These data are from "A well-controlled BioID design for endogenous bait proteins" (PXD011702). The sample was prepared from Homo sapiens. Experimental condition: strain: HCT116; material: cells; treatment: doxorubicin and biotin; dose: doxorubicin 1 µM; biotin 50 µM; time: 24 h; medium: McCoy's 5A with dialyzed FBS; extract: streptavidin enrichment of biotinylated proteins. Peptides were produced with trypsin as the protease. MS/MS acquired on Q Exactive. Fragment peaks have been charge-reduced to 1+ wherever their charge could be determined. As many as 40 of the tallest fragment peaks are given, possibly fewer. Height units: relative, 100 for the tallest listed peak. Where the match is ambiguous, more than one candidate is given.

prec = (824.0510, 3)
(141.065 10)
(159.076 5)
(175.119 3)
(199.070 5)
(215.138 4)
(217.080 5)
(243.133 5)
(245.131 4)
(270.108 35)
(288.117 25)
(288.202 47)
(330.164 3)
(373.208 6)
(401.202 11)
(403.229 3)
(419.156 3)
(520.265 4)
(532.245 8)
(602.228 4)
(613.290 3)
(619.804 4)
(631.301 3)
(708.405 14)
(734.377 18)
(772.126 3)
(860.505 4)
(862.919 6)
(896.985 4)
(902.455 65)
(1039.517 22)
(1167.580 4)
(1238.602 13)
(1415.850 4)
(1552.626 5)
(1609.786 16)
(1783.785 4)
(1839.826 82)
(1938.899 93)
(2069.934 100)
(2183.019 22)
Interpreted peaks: 175.119 (y1), 288.202 (y2), 403.229 (y3), 734.377 (y6), 902.455 (y8), 1039.517 (y9), 520.265 (y9 2+), 1167.580 (y10), 1238.602 (y11), 619.804 (y11 2+), 1609.786 (y14), 862.919 (y15 2+), 1839.826 (y16), 2069.934 (y18), 2183.019 (y19), 159.076 (b2), 288.117 (b3), 401.202 (b4), 532.245 (b5), 631.301 (b6), 1938.899 (b18), 141.065 (b2-H2O), 270.108 (b3-H2O), 613.290 (b6-H2O), 373.208 (a4), 199.070 (int. SE-H2O), 215.138 (int. EI-CO), 217.080 (int. SE), 243.133 (int. EI), 245.131 (int. IM), 330.164 (int. SEI)
Top hit: ASEIMVDDEELAQHPATTEDIR
Confidence: secure
Mods: none
Chemical formula: C102H164N28O41S
Share of listed intensity explained: 94%
Bond coverage: 16 of 21
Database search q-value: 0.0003
Protein: pre-rRNA 2'-O-ribose RNA methyltransferase FTSJ3 (FTSJ3, Q8IY81)
Organism: Homo sapiens
Order not shown by the fragments: A1-S2, E9-L11, P15-A16